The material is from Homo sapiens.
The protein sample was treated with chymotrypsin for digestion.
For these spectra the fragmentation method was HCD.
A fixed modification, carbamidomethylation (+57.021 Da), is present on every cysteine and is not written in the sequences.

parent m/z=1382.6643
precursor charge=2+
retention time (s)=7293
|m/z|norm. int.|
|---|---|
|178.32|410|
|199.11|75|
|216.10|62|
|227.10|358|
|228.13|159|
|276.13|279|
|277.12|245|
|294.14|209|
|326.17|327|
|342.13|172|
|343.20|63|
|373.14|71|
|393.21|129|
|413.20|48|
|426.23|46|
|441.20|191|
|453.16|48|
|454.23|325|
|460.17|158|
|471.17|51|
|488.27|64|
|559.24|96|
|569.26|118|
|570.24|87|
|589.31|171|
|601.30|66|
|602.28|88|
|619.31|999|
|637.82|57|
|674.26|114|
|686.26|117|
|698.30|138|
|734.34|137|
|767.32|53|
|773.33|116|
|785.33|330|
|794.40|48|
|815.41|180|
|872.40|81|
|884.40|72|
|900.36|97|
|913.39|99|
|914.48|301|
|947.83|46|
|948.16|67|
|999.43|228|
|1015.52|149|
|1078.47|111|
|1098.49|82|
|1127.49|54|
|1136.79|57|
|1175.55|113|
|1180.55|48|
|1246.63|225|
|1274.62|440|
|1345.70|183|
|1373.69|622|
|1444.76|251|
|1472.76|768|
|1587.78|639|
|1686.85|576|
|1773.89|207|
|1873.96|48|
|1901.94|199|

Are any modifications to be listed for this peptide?
No modifications to list.

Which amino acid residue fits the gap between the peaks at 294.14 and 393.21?
Difference 99.07, in line with valine (V) (residue mass 99.07).

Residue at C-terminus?
Phenylalanine, written F.

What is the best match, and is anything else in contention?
{"MISRTPEVTCVVVDVSQEDPEVQF": "99%"}

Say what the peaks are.
mz,ion
199.11,TP internal
216.10,SQ internal
227.10,PE internal
228.13,VQ internal
276.13,y2-H2O
277.12,y2-NH3
294.14,y2
326.17,PEV internal
342.13,EDP internal
373.14,QED internal
393.21,y3
441.20,DPEV internal
454.23,PEVQ internal
460.17,SQED internal
471.17,EDPE internal
488.27,b4
589.31,b5
601.30,y5-H2O
602.28,y5-NH3
619.31,y5
734.34,y6
794.40,b14 2+
815.41,b7
914.48,b8
1015.52,b9
1078.47,y9
1175.55,b10
1246.63,a11
1274.62,b11
1345.70,a12
1373.69,b12
1444.76,a13
1472.76,b13
1587.78,b14
1686.85,b15
1773.89,b16
1873.96,a17
1901.94,b17